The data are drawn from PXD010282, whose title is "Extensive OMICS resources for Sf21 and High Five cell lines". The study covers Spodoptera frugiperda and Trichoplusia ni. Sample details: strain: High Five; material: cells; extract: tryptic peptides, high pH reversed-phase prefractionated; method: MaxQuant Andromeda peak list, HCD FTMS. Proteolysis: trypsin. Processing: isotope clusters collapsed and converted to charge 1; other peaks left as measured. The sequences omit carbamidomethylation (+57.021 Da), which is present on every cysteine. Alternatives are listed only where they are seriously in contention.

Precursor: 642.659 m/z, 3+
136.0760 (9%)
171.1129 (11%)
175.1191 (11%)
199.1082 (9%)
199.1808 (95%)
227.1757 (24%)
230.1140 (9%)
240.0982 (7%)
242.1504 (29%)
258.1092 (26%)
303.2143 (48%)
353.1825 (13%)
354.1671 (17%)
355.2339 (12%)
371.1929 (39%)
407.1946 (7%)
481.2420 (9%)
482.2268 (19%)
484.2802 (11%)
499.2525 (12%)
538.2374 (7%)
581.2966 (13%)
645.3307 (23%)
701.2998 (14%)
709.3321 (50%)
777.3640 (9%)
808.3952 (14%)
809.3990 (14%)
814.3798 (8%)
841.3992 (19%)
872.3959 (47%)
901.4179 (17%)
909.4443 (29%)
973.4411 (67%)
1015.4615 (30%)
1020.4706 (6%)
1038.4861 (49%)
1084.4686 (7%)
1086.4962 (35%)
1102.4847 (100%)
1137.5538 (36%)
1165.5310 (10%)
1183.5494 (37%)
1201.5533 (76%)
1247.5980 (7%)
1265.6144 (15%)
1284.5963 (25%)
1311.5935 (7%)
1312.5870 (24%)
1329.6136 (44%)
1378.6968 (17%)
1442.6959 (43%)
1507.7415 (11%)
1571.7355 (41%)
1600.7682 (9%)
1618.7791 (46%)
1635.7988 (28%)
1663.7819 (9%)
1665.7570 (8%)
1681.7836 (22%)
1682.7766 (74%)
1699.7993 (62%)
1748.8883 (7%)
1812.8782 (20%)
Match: IIQELQVETYGSM[Oxidation]DKR 0.99
Mods: oxidation on M13
Molecular formula: C82H136N22O29S
Calculated mass: 1924.9564 Da
Bond coverage: 12 of 15
Neutral mass: 1924.955 Da
Fragment matches: 136.0760 Imm-Y; 175.1191 y1; 199.1808 a2; 227.1757 b2; 230.1140 internal QE-CO; 240.0982 internal QE-H2O; 242.1504 internal IQ; 258.1092 internal QE; 303.2143 y2; 353.1825 internal IQE-H2O; 355.2339 b3; 371.1929 internal IQE; 484.2802 b4; 499.2525 internal QELQ; 645.3307 y6-CH4SO; 709.3321 y6; 777.3640 y13-H2O++; 808.3952 y7-CH4SO; 809.3990 y7-CH4SO 13C; 841.3992 y14-H2O++; 872.3959 y7; 909.4443 y8-CH4SO; 973.4411 y8; 1038.4861 y9-CH4SO; 1084.4686 y9-H2O; 1102.4847 y9; 1137.5538 y10-CH4SO; 1183.5494 y10-H2O; 1201.5533 y10; 1265.6144 y11-CH4SO; 1311.5935 y11-H2O; 1312.5870 y11-NH3; 1329.6136 y11; 1378.6968 y12-CH4SO; 1442.6959 y12; 1507.7415 y13-CH4SO; 1571.7355 y13; 1635.7988 y14-CH4SO; 1681.7836 y14-H2O; 1682.7766 y14-NH3; 1699.7993 y14; 1748.8883 y15-CH4SO; 1812.8782 y15